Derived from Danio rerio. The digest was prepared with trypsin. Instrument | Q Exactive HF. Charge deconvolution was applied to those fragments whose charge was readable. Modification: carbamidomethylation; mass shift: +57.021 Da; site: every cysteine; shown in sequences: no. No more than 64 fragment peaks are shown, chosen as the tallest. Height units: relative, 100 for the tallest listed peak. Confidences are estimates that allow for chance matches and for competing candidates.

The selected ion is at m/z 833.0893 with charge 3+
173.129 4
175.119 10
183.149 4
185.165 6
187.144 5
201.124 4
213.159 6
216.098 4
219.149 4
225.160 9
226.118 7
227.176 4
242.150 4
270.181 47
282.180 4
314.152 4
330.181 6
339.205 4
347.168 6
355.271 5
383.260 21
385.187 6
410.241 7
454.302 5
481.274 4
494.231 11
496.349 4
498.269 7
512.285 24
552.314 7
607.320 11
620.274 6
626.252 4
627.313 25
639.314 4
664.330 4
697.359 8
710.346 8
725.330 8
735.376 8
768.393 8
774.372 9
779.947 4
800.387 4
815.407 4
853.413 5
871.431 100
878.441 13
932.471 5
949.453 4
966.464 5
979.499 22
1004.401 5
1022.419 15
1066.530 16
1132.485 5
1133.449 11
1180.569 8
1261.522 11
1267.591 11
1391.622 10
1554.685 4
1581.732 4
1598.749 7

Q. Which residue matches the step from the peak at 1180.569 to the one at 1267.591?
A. That is a gap of 87.022, so it matches serine (S) (residue mass 87.032).

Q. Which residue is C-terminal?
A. Arginine, R.

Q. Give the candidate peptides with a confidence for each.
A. {"ISFPAIQAAPSFSNSFPQIFGDR": 0.99}

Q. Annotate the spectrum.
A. 175.12: y1 +R, 347.17: y3 +GD, 494.23: y4 +F, 607.32: y5 +I, 735.38: y6 +Q, 979.50: y8 +FP, 1066.53: y9 +S, 1180.57: y10 +N, 1267.59: y11 +S, 1598.75: y14 +PSF, 201.12: b2 +IS, 815.41: y7-NH3, 1581.73: y14-NH3, 330.18: b3-H2O, 498.27: b5-H2O, 173.13: a2, 282.18: PAI internal, 339.21: PQI internal, 410.24: PAIQ internal, 481.27: PAIQA internal, 552.31: PAIQAA internal

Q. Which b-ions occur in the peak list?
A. b2.

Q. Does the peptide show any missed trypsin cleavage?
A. Zero missed sites.